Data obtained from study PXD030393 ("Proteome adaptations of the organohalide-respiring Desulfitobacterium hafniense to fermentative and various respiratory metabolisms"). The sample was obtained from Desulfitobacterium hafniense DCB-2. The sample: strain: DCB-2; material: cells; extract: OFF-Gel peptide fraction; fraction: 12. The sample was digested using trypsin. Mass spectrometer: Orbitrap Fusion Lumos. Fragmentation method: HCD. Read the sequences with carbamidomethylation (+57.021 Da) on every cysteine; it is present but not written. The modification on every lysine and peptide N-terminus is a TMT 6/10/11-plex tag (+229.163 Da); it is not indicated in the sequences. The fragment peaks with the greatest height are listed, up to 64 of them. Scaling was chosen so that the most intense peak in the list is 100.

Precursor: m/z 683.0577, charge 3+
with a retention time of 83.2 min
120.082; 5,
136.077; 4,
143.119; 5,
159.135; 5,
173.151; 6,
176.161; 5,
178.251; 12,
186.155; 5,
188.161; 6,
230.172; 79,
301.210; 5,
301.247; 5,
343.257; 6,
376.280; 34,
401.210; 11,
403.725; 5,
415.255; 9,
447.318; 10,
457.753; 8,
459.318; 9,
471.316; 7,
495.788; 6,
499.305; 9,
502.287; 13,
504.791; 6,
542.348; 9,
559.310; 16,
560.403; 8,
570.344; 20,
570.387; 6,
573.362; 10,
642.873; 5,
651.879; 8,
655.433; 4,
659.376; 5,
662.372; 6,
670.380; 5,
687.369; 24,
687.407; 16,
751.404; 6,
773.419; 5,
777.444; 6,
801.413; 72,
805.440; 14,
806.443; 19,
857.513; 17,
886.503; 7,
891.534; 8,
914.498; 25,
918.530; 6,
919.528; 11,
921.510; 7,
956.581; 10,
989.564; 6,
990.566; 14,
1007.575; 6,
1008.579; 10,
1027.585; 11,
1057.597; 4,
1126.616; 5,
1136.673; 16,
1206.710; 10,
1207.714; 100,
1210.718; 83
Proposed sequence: ANSGQNILVGINNM(+15.99)K (confident, 99%)
Molecular formula: C81[13C]8H153N23[15N]2O27S; Calculated mass: 2046.1298 Da; Mass error: +10.5 ppm; Explained intensity: 42%; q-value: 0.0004; Protein: Flagellin (Dhaf_4189, B8FTV4); Position in protein: 259-273; Taxon: Desulfitobacterium hafniense; Precursor neutral mass: 2046.151 Da; Cleavage: one end was not made by the enzyme; Residues whose order the peaks leave open: G10-I11, N12-M14
What each peak is: 230.172: whole tag | 301.210: b1 | 376.280: y1 | 415.255: b2 | 459.318: y2-CH4SO | 502.287: b3 | 559.310: b4 | 573.362: y3-CH4SO | 659.376: a5 | 687.369: b5 | 687.407: y4-CH4SO | 751.404: y4 | 773.419: a6 | 801.413: b6 | 857.513: y6-CH4SO | 886.503: a7 | 914.498: b7 | 921.510: y6 | 956.581: y7-CH4SO | 1027.585: b8